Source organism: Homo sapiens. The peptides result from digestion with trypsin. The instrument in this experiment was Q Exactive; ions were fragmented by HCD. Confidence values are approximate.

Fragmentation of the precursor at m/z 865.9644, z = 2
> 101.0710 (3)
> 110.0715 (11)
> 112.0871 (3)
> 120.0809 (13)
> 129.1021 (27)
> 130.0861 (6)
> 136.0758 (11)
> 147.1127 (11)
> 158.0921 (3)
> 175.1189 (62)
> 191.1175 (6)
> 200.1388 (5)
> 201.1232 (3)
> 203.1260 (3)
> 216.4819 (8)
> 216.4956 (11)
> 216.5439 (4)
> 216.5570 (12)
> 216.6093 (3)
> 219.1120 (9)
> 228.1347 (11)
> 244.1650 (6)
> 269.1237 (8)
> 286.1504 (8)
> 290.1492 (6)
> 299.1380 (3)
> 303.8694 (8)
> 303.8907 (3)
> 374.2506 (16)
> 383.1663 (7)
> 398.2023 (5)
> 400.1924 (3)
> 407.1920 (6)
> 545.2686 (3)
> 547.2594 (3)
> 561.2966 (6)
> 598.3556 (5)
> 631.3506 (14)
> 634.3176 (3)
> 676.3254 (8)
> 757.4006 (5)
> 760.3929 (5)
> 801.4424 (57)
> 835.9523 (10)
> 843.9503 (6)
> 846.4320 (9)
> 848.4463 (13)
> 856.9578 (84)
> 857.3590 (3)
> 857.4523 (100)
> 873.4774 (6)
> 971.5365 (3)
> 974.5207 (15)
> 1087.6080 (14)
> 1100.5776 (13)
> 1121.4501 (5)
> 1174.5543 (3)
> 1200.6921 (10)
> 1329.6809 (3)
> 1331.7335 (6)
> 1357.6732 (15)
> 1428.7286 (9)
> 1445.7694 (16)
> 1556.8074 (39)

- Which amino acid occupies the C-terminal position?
  Arginine (R).

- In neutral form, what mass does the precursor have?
  1729.914 Da, obtained as 2 × (m/z − 1.00728).

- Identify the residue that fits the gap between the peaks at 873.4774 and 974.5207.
  The residue matching the gap of 101.0433 is threonine (T), residue mass 101.0477.

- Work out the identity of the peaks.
  175.1189 [y1], 374.2506 [y3], 631.3506 [y5], 760.3929 [y6], 873.4774 [y7], 974.5207 [y8], 1087.6080 [y9], 1200.6921 [y10], 1331.7335 [y11], 1445.7694 [y12], 801.4424 [y13 2+], 286.1504 [b2], 400.1924 [b3], 757.4006 [b6], 971.5365 [b8], 1100.5776 [b9], 1357.6732 [b11], 1556.8074 [b13], 158.0921 [y1-NH3], 269.1237 [b2-NH3], 383.1663 [b3-NH3], 1329.6809 [a11], 856.9578 [precursor-H2O 2+], 857.4523 [precursor-NH3 2+], 200.1388 [int. AK], 101.0710 [Imm-Q], 112.0871 [Imm-R-NH3]

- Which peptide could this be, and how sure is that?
  ERNMLLTLEQEAKR (prob. 0.99)

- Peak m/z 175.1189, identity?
  m/z 175.1189: y1, the last residue (R), charge 1+.

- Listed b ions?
  b2, b3, b6, b8, b9, b11 and b13.

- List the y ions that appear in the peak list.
  y1, y3, y5, y6, y7, y8, y9, y10, y11, y12 and y13.